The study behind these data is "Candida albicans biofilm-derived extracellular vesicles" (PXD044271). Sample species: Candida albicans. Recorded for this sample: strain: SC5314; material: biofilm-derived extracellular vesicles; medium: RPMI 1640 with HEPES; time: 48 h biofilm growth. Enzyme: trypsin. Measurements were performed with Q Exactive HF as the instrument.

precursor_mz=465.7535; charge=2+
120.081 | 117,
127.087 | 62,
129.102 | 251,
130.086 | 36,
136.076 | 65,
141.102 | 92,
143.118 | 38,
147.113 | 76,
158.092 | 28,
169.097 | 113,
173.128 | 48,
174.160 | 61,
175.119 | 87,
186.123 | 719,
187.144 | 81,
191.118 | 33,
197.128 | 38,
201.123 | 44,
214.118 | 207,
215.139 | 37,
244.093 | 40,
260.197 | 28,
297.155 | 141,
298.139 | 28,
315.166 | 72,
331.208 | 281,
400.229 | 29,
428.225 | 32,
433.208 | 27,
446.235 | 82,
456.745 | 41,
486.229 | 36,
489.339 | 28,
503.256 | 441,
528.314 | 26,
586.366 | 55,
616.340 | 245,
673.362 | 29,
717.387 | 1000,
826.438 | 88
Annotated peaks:
m/z 175.119: y1 +R
m/z 331.208: y3 +GV
m/z 446.235: y4 +N(deam)
m/z 503.256: y5 +G
m/z 616.340: y6 +I
m/z 717.387: y7 +T
m/z 214.118: b2 +NV
m/z 315.166: b3 +T
m/z 158.092: y1-NH3
m/z 428.225: y4-H2O
m/z 486.229: y5-NH3
m/z 297.155: b3-H2O
m/z 298.139: b3-NH3
m/z 186.123: a2
m/z 456.745: p-H2O++
m/z 173.128: int(VT-CO)
m/z 187.144: int(TI-CO)
m/z 197.128: int(TI-H2O)
m/z 201.123: int(VT)
m/z 215.139: int(TI)
Likeliest peptide: NVTIGN(deam)GVR
How sure: 0.99
Modifications: deamidation on N6
Calculated monoisotopic mass: 929.4930 Da
Precursor error: -0.6 ppm
Intensity explained: 74%
Backbone bonds with an ion: 6 of 8
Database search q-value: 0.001
Neutral mass: 929.492 Da
Order not shown by the fragments: N1-V2, G7-V8